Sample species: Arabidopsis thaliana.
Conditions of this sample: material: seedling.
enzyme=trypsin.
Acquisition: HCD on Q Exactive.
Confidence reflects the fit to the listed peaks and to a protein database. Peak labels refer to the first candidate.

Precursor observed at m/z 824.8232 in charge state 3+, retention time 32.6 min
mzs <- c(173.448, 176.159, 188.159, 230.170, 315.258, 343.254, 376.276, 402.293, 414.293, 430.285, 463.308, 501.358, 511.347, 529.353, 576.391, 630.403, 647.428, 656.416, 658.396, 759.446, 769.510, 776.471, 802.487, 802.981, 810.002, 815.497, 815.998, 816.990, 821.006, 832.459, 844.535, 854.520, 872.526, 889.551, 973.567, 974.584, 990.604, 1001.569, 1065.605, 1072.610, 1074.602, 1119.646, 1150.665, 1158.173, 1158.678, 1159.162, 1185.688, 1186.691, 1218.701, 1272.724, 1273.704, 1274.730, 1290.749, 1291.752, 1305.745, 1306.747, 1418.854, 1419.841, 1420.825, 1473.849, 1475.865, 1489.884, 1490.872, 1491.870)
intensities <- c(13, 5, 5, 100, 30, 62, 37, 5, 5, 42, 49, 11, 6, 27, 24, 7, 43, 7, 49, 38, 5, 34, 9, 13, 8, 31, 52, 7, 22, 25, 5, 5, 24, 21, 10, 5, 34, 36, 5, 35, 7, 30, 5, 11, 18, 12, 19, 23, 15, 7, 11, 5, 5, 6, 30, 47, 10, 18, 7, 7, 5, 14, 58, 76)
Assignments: 376.276: y1 +K(+229.16) | 832.459: y5 | 1065.605: y15^2 | 343.254: b1 +(+229.16)-I | 414.293: b2 +A | 656.416: b4 +LE | 769.510: b5 +L | 821.006: b11^2 | 315.258: a1 | 230.170: tag ion
Peptide matches:
1. (+229.16)-IALELAQSLK(+229.16)DPTEEK(+229.16)	probable, 90%
Mods: a TMT 6/10/11-plex tag on the N-terminus, a TMT 6/10/11-plex tag on K10 and a TMT 6/10/11-plex tag on K16 | Formula: C102[13C]12H193N22[15N]3O34 | Monoisotopic mass: 2471.4455 Da | Mass error: +0.9 ppm | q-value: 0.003 | Species: Arabidopsis thaliana | Observed mass: 2471.448 Da | Residues whose order the peaks leave open: L3-E4, A6-D11, P12-E15